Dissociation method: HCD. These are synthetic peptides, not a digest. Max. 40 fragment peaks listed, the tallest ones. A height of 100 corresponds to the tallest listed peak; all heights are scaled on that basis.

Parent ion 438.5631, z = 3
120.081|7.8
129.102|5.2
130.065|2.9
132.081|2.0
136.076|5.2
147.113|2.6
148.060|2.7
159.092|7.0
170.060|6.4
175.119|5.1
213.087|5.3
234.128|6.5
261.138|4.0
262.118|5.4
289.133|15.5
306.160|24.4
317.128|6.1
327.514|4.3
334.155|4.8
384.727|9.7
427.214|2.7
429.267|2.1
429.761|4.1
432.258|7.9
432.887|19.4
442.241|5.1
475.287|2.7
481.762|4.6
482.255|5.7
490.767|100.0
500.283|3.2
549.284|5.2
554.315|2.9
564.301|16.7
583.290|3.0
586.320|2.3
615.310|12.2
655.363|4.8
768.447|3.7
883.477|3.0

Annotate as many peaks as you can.
175.12 y1 +R | 554.32 y4 +NHK | 655.36 y5 +T | 768.45 y6 +L | 384.73 y6^2 | 883.48 y7 +D | 442.24 y7^2 | 490.77 y8^2 +P | 327.51 y8^3 | 564.30 y9^2 +F | 334.16 b2 +WF | 481.76 y8-H2O^2 | 482.26 y8-NH3^2 | 306.16 a2 | 432.89 precursor-NH3^3 | 213.09 internal-PD | 120.08 imm F | 159.09 imm W

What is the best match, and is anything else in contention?
WFPDLTNHKR, 99%